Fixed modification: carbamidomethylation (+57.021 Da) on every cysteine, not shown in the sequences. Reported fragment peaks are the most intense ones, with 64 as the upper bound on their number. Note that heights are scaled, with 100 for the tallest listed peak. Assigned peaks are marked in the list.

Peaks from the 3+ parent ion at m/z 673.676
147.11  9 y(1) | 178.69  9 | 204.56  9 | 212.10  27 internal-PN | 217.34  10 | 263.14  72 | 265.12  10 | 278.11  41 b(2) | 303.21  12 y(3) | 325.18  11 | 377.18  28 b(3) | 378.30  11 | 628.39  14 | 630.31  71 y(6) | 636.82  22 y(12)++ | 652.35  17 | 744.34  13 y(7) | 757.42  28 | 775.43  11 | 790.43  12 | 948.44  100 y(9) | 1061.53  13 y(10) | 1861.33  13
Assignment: YNVISGLPNIGFNPDDGVK
Reliability: very high, 99%
Modified residues: none; Calculated mass: 2018.0109 Da; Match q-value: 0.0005; Neutral mass: 2018.006 Da; Order not fixed by the main ion series: Y1-N2, I4-L7, P8-N9, G11-F12, P14-D16, G17-V18

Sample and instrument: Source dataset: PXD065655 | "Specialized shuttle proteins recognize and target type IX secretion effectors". Source organism: Flavobacterium johnsoniae. Conditions of this sample: strain: CJ1827 (streptomycin-resistant derivative of ATCC 17061); material: cell lysate; medium: Casitone Yeast Extract (CYE); extract: anti-GFP co-immunoprecipitation after DSSO cross-linking. The digestion used trypsin. Acquisition instrument: Q Exactive Plus. Note that fragments of known charge are reported as if singly charged.